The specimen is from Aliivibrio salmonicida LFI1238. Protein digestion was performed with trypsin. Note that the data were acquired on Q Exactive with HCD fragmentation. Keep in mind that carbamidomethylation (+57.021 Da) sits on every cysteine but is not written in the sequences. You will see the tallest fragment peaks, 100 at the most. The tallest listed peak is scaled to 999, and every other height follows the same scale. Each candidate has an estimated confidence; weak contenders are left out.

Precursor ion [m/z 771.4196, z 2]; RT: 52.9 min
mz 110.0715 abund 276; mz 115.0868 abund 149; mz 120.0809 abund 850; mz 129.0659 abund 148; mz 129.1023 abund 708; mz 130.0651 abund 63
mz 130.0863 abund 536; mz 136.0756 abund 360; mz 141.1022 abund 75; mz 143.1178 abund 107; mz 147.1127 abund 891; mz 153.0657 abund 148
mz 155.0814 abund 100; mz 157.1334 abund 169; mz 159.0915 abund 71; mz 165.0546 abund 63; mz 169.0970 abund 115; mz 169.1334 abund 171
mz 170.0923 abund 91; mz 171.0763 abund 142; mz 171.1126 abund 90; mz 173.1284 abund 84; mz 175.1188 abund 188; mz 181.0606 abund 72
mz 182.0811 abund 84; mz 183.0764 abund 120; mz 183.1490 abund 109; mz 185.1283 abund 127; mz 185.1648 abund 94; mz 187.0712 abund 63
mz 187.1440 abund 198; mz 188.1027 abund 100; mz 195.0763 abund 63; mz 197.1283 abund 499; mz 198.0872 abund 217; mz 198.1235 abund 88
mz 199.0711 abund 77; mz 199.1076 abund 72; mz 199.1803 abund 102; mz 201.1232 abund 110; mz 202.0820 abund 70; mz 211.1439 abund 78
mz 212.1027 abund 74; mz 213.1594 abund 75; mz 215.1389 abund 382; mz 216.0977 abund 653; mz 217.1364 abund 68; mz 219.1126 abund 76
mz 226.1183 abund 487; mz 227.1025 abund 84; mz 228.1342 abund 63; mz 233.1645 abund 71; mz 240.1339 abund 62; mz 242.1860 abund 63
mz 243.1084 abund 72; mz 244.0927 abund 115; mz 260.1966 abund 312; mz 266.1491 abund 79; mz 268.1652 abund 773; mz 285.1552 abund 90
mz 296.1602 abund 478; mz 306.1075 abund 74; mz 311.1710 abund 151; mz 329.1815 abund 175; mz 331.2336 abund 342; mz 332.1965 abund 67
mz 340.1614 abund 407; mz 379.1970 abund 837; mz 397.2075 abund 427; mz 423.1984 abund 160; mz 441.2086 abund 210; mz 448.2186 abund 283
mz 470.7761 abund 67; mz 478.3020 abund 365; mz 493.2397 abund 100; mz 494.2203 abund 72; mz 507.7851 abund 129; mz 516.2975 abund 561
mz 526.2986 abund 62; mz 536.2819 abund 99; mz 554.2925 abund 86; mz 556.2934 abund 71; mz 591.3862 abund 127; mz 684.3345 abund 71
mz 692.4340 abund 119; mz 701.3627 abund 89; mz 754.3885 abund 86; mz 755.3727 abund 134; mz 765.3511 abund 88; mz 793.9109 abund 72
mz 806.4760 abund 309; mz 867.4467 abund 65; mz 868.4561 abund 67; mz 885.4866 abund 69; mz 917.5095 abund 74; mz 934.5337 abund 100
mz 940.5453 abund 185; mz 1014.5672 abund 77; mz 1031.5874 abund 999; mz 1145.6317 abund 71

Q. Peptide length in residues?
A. Its length is 14 residues.

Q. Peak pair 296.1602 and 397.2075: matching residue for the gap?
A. The observed gap, 101.0473, agrees with the residue mass of threonine (T), 101.0477.

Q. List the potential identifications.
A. [Gln->pyro-Glu]-QAITNPQNTLFAIK (very high, 99%)

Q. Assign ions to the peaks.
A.
y1	147.1127
y2	260.1966
y3	331.2336
y4	478.3020
y5	591.3862
y6	692.4340
y7	806.4760
y8	934.5337
y9	1031.5874
y9^2+	516.2975
y10	1145.6317
b2	183.0764
b3	296.1602
b4	397.2075
y1-H2O	129.1023
y1-NH3	130.0863
y2-H2O	242.1860
y8-NH3	917.5095
y9-NH3	1014.5672
y9-NH3^2+	507.7851
b4-H2O	379.1970
b5-H2O	493.2397
b5-NH3	494.2203
a2	155.0814
a3	268.1652
internal AI-CO	157.1334
internal AI	185.1283
internal IT-CO	187.1440
internal TN-CO	188.1027
internal IT-H2O	197.1283
internal TN-H2O	198.0872
internal PQ-CO	198.1235
internal NP	212.1027
internal IT	215.1389
internal TN	216.0977
internal FA	219.1126
internal PQ	226.1183
internal QN	243.1084
internal ITN-H2O	311.1710
internal ITN	329.1815
internal LFA	332.1965
internal NPQ	340.1614
internal TNPQ	441.2086
internal PQNTL	554.2925
internal PQNTLF	701.3627
immonium F	120.0809

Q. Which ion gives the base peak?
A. It is y9 at m/z 1031.5874: the last 9 residues (PQNTLFAIK), charge 1+.

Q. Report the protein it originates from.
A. Chaperone protein DnaK (dnaK, B6EKA1), residues 56 to 69.